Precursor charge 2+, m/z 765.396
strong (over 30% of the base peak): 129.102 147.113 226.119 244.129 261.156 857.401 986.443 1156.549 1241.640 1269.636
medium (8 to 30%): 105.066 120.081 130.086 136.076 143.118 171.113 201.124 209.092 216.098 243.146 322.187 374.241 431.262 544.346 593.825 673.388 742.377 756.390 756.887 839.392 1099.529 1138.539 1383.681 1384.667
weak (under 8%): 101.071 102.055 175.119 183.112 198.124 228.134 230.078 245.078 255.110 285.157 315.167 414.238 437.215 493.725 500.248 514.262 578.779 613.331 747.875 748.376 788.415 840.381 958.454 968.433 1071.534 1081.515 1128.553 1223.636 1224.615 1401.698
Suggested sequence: EVDRLEDELGINK
Probability: 99%
Chemical formula: C64H108N18O25; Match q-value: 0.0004
Fragment assignments: a1 (102.055); y1-18 (129.102); y1-17 (130.086); int(LG-28) (143.118); y1 (147.113); int(LG) (171.113); a2 (201.124); int(IN) (228.134); y2-18 (243.146); y2-17 (244.129); int(ED) (245.078); y2 (261.156); int(GIN) (285.157); y3 (374.241); y4-17 (414.238); y4 (431.262); b8^2+ (493.725); b4 (500.248); int(DRLE) (514.262); y5 (544.346); b10^2+ (578.779); y10^2+ (593.825); b5 (613.331); y6 (673.388); b6 (742.377); precursor-18^2+ (756.390); precursor-17^2+ (756.887); y7 (788.415); b7-18 (839.392); b7-17 (840.381); b7 (857.401); a8 (958.454); b8-18 (968.433); b8 (986.443); a9 (1071.534); b9-18 (1081.515); b9 (1099.529); a10 (1128.553); b10-18 (1138.539); b10 (1156.549); a11 (1241.640); b11 (1269.636); b12 (1383.681)

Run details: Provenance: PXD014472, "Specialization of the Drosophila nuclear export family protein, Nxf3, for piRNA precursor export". Species of origin: Drosophila melanogaster. The study asks how piRNA precursors from dual-strand clusters in Drosophila ovaries are exported from the nucleus, and identifies Bootlegger and Nxf3 as required factors. Nxf3 was immunoprecipitated from wild-type ovaries and its co-purifying proteins were identified by mass spectrometry. Recorded for this sample: strain: w1118; material: ovary; genotype: wild type (control); time: 3-5 days old; treatment: Nxf3 immunoprecipitation; extract: anti-Nxf3 immunoprecipitate, on-bead trypsin digest. Enzyme used for proteolysis: trypsin. The measurements used Q Exactive HF as the mass spectrometer and HCD for fragmentation.